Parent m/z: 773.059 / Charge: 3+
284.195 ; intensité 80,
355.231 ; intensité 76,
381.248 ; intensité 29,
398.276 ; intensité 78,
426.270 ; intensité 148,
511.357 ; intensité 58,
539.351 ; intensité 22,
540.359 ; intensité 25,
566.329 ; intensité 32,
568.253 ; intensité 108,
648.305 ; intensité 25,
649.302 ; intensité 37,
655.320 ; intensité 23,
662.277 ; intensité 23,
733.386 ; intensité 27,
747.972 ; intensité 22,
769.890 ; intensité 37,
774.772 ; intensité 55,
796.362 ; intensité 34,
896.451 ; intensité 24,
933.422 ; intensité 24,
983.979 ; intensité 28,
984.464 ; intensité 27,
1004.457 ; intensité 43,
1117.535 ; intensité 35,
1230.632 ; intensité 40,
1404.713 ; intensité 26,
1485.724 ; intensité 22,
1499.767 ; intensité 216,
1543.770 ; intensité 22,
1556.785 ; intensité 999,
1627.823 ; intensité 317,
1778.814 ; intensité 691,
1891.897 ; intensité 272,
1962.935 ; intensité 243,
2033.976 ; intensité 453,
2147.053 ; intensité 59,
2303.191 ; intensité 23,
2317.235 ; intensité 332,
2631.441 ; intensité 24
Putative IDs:
* GLIAAIC(triox)AGPTALLAHEVGFGC(cam)K 0.90
PTMs: trioxidation on C7 and carbamidomethylation on C22
Formula: C101H165N27O31S2
Calculated mass: 2316.1606 Da
Cleavages seen: 14 of 22
Organism: Mus musculus
Measured neutral mass: 2316.155 Da
Peak identities: 284.195 [b3] | 355.231 [b4] | 398.276 [a5] | 426.270 [b5] | 511.357 [a6] | 539.351 [b6] | 568.253 [y5] | 769.890 [y15-H2O^2] | 796.362 [y7] | 933.422 [y8] | 1004.457 [y9] | 1117.535 [y10] | 1230.632 [y11] | 1499.767 [y14] | 1556.785 [y15] | 1627.823 [y16] | 1778.814 [y17] | 1891.897 [y18] | 1962.935 [y19] | 2033.976 [y20] | 2147.053 [y21]

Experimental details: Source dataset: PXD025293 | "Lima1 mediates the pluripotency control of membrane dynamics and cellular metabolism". This sample is of Mus musculus origin. Sample conditions: treatment: proximity-dependent biotinylation of Lima1 interactors; extract: anti-biotin antibody enrichment of biotinylated peptides. Protein digestion was performed with trypsin. Instrument of acquisition: timsTOF Pro. Fragment m/z values are singly charged equivalents where a charge could be assigned, and as recorded otherwise.